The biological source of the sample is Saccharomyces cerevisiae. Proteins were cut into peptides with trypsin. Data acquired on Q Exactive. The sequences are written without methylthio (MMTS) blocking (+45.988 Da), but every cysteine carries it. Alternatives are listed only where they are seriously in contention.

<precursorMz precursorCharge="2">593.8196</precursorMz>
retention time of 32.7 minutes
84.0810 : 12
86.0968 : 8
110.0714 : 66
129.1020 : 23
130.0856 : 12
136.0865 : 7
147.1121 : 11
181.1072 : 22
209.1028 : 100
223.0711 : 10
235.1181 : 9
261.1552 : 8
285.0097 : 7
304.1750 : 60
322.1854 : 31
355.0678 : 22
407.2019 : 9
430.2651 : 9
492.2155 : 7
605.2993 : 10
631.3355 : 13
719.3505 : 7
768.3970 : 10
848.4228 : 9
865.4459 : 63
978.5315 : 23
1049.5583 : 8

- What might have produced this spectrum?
  HAIPHEGALNK - high

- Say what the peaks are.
  imm(K-NH3) 84.08
imm(L/I) 86.10
imm(H) 110.07
y1-H2O 129.10
y1-NH3 130.09
y1 147.11
a2 181.11
b2 209.10
int(PH) 235.12
y2 261.16
b3-H2O 304.18
b3 322.19
b8++ 407.20
int(PHEGA) 492.22
int(PHEGAL) 605.30
y6 631.34
y7 768.40
y8-NH3 848.42
y8 865.45
y9 978.53
y10 1049.56

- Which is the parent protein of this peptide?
  Flavin carrier protein 1 (FLC1, Q08967), residues 599 to 609.

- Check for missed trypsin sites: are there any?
  Missed sites: 0.

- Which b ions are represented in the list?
  b2, b3 and b8.